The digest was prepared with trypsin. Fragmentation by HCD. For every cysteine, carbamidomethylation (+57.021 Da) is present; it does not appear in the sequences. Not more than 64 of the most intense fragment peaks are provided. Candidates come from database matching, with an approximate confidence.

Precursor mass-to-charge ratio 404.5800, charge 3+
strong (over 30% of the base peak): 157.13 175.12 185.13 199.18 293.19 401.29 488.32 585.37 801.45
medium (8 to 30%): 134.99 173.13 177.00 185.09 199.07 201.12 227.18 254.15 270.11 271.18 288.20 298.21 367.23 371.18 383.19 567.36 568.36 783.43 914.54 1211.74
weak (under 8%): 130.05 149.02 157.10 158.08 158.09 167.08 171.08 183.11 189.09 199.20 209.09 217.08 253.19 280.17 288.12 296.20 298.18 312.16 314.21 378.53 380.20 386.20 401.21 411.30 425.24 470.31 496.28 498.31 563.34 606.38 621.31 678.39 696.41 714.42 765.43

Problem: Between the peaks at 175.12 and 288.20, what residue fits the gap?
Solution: The gap amounts to 113.08; the matching residue is leucine or isoleucine (L/I) at residue mass 113.08.

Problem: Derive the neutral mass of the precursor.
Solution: The m/z less the proton mass (1.00728), all multiplied by 3, is 1210.718 Da.

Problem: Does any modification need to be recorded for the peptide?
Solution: No, nothing to report.

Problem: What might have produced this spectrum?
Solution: ALLLSEPSLLR
Confidence: 90%

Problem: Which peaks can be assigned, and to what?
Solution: 175.12 = y1, 288.20 = y2, 401.29 = y3, 488.32 = y4, 585.37 = y5, 293.19 = y5^2, 714.42 = y6, 801.45 = y7, 914.54 = y8, 185.13 = b2, 298.21 = b3, 411.30 = b4, 158.09 = y1-NH3, 271.18 = y2-NH3, 470.31 = y4-H2O, 567.36 = y5-H2O, 696.41 = y6-H2O, 783.43 = y7-H2O, 157.13 = a2, 606.38 = p^2, 1211.74 = p, 157.10 = PS-CO internal, 167.08 = PS-H2O internal, 173.13 = LS-CO internal, 183.11 = LS-H2O internal, 185.09 = PS internal, 189.09 = SE-CO internal, 199.07 = SE-H2O internal, 199.18 = LL-CO internal, 201.12 = LS internal, 217.08 = SE internal, 227.18 = LL internal, 296.20 = LLS-H2O internal, 314.21 = LLS internal

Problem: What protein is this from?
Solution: Fanconi anemia core complex-associated protein 24 (FAAP24, Q9BTP7), residues 151 to 161.